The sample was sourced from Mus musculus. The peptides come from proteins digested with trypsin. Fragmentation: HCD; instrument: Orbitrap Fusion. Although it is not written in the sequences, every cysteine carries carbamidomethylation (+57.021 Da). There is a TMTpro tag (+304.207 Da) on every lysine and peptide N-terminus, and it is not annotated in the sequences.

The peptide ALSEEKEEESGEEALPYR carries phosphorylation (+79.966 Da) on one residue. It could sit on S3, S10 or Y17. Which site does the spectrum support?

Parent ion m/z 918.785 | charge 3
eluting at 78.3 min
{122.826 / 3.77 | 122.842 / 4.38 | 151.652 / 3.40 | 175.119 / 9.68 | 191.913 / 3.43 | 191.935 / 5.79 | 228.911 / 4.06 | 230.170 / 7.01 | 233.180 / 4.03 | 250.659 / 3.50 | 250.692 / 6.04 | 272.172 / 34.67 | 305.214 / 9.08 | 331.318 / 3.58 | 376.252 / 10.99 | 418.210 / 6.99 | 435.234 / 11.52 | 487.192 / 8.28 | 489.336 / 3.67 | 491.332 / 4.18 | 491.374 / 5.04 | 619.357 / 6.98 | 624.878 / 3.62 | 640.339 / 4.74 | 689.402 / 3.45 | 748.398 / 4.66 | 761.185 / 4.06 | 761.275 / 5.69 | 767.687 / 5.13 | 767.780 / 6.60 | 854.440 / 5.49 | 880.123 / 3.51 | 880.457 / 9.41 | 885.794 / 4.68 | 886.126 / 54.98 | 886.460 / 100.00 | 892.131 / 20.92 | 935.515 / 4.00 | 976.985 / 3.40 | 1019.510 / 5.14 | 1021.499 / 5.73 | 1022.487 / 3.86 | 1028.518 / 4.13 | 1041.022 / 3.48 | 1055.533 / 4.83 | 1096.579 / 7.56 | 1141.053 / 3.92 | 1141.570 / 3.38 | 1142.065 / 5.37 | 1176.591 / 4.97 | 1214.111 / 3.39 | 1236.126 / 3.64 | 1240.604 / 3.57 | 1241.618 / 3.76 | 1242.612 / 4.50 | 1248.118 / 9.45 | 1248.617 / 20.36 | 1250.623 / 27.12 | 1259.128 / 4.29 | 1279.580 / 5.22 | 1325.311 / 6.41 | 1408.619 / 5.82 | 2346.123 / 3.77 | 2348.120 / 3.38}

Position of the modification: S3. Written out: ALS[Phospho]EEKEEESGEEALPYR. y9 at 1021.499, y11 at 1279.580 and y12 at 1408.619 will fit S3 but will not fit S10. S3, not Y17, is consistent with y3 at 435.234, y5 at 619.357 and y12 at 1408.619.

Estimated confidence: almost certain, 98%
Peak annotations: 175.12 y1, 435.23 y3, 619.36 y5, 748.40 y6, 1021.50 y9, 1279.58 y11, 1408.62 y12, 376.25 b1, 489.34 b2, 418.21 y3-NH3, 1141.05 y17-H3PO4^2, 624.88 b6-H3PO4^2, 689.40 b7-H3PO4^2, 1019.51 b13-H3PO4^2, 1241.62 b17-H3PO4^2, 886.13 precursor-H3PO4^3, 305.21 tag ion, 886.46 precursor-H3PO4^3 isotope